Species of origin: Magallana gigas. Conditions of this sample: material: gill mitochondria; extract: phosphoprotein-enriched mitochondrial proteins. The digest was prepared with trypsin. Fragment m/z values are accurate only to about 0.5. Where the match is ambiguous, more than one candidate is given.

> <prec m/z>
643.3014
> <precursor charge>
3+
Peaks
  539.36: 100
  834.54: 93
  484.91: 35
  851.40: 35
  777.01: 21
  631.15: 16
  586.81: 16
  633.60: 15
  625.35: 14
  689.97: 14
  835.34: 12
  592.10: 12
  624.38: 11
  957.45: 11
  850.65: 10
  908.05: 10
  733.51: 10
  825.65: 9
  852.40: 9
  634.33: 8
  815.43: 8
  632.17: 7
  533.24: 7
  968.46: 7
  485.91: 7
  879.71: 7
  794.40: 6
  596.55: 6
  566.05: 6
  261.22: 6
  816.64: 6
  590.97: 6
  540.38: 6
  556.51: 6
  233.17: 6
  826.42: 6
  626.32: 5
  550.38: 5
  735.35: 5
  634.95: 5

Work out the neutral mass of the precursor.
By the relation M = (m/z − 1.00728) × 3, M is 1926.882 Da.

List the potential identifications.
LFDSSWDPHDPQTNLR [high, 99%]

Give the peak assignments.
233.17 a(2) | 261.22 b(2) | 539.36 y(9)^2 | 550.38 b(5) | 631.15 y(5) | 632.17 y(5)+i | 689.97 y(11)^2 | 733.51 y(12)^2 | 777.01 y(13)^2 | 834.54 y(14)^2 | 851.40 b(7) | 852.40 b(7)+i | 908.05 y(15)^2

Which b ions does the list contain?
b2, b5 and b7.

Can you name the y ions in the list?
y5, y9, y11, y12, y13, y14 and y15.